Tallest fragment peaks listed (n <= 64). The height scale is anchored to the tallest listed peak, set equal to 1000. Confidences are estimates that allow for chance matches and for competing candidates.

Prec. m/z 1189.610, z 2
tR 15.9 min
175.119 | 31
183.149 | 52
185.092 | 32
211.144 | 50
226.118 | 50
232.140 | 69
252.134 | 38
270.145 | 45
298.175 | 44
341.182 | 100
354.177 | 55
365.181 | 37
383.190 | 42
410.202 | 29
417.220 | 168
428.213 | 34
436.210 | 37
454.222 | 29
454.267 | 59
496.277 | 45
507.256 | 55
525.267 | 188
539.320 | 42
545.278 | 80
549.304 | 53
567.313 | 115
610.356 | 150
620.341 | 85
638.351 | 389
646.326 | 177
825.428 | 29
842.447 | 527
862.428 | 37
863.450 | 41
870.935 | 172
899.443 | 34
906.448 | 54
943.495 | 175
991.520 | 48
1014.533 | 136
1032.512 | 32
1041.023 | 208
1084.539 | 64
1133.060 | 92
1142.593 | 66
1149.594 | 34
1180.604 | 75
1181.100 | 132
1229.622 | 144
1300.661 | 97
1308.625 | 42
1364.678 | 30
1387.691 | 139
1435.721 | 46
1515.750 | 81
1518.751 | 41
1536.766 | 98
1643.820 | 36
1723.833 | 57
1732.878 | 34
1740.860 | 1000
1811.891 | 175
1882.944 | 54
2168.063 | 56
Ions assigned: 175.119 [y1], 183.149 [a2], 185.092 [internal-PS], 211.144 [b2], 226.118 [internal-PQ], 232.140 [y2], 252.134 [internal-PTA-18], 270.145 [internal-PTA], 298.175 [b3], 341.182 [internal-PTAA], 354.177 [internal-PQQ], 383.190 [internal-PSPT], 417.220 [y4], 496.277 [b5], 525.267 [internal-PSPTAA], 539.320 [a6], 545.278 [y5], 549.304 [b6-18], 567.313 [b6], 610.356 [a7], 620.341 [b7-18], 638.351 [b7], 646.326 [y6], 825.428 [y8-17], 842.447 [y8], 862.428 [y17-17^2], 870.935 [y17^2], 906.448 [y18^2], 943.495 [y9], 991.520 [b10], 1014.533 [y10], 1032.512 [y21-17^2], 1041.023 [y21^2], 1084.539 [y22^2], 1133.060 [y23^2], 1142.593 [y11], 1149.594 [b12], 1180.604 [parent-18^2], 1181.100 [parent-17^2], 1229.622 [y12], 1300.661 [y13], 1364.678 [b14], 1387.691 [y14], 1435.721 [b15], 1515.750 [y15], 1518.751 [b16-18], 1536.766 [b16], 1643.820 [y16], 1723.833 [y17-17], 1732.878 [b18], 1740.860 [y17], 1811.891 [y18], 1882.944 [y19], 2168.063 [y22]
Match: LPSPTAAPQQSASQATPVTQGQGR, probability 0.99
PTMs: none
Calculated monoisotopic mass: 2377.1986 Da
Share of listed intensity explained: 94%
Taxon: Mus musculus
Measured neutral mass: 2377.205 Da

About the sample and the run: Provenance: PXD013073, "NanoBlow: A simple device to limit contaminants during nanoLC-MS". The specimen is from Mus musculus. Recorded for this sample: material: brain tryptic digest; dose: 500 ng peptide injected. The protease here was trypsin. Fragment spectra were generated by HCD and measured on Q Exactive.